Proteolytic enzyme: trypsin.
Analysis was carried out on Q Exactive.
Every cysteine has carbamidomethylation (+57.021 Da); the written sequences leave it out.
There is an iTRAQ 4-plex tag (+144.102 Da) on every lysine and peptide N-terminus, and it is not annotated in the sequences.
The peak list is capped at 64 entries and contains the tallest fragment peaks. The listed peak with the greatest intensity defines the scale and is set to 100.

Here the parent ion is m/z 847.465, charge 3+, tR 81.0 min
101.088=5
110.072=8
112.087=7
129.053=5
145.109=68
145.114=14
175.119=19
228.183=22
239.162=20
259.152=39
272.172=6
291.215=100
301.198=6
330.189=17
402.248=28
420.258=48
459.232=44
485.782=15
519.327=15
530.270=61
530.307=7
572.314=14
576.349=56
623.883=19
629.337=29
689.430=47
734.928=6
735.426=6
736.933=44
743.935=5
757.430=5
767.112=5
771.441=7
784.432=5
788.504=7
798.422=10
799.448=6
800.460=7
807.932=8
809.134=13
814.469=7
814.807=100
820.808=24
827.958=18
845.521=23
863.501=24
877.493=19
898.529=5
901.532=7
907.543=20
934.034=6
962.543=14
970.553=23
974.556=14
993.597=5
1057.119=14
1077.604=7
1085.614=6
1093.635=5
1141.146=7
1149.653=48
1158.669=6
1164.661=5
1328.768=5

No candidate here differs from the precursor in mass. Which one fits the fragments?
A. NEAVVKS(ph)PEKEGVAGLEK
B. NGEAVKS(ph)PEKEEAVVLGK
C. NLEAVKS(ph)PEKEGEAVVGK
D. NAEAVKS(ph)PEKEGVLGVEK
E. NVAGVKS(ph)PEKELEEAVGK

D: NAEAVKS(ph)PEKEGVLGVEK. Matching the b and y ions to the spectrum gives 4 for A, 3 for B, 4 for C, 16 for D and 2 for E.

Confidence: firm, 99%
Fragment matches: 291.215 y1+, 420.258 y2+, 519.327 y3+, 576.349 y4+, 689.430 y5+, 788.504 y6+, 845.521 y7+, 974.556 y8+, 623.883 y9++, 736.933 y11++, 259.152 b1+, 330.189 b2+, 459.232 b3+, 530.270 b4+, 629.337 b5+, 901.532 b6+, 402.248 y2-H2O+, 771.441 y12-H3PO4++, 907.543 y13-H3PO4++, 1057.119 y16-H3PO4++, 970.553 b7-H3PO4+, 485.782 b7-H3PO4++, 734.928 b10-H3PO4++, 799.448 b11-H3PO4++, 827.958 b12-H3PO4++, 877.493 b13-H3PO4++, 934.034 b14-H3PO4++, 962.543 b15-H3PO4++, 814.807 p-H3PO4+++, 784.432 int. PEKEGV, 145.109 cleaved tag, 735.426 b10-H3PO4++ isotope